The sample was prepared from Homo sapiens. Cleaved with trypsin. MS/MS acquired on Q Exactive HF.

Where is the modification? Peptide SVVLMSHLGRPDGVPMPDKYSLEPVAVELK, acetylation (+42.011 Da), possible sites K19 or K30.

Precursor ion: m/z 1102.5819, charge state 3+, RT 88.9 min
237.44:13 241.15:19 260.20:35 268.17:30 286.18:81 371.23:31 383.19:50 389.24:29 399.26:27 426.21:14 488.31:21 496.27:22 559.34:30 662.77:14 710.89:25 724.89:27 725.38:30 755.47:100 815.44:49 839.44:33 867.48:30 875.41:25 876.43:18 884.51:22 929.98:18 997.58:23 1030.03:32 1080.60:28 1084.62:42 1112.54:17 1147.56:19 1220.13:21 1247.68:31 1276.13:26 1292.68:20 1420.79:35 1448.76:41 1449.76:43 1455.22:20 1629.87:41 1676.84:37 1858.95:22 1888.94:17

The location is K19: SVVLMSHLGRPDGVPMPDK(ac)YSLEPVAVELK. Placement on K19 fits y2 at 260.20, y7 at 755.47 and y10 at 1084.62; placement on K30 does not.

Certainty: high
Annotated peaks:
y7	755.47
b3	286.18
internal PDK(ac)	383.19
y14 2+	815.44
b14 isotope	1449.76
y10	1084.62
y14	1629.87
b14	1448.76
b16	1676.84
y2	260.20
b19 2+	1030.03
y3-H2O	371.23
y11	1247.68
b8	867.48
b3-H2O	268.17
y5	559.34
y3	389.24
b10	1080.60
b4	399.26
b14 2+	724.89
b23 2+	1276.13
y9	997.58
internal PVAVE	496.27
y8	884.51
y22 2+	1220.13
y4	488.31
b12	1292.68
b18	1888.94
internal GRPD	426.21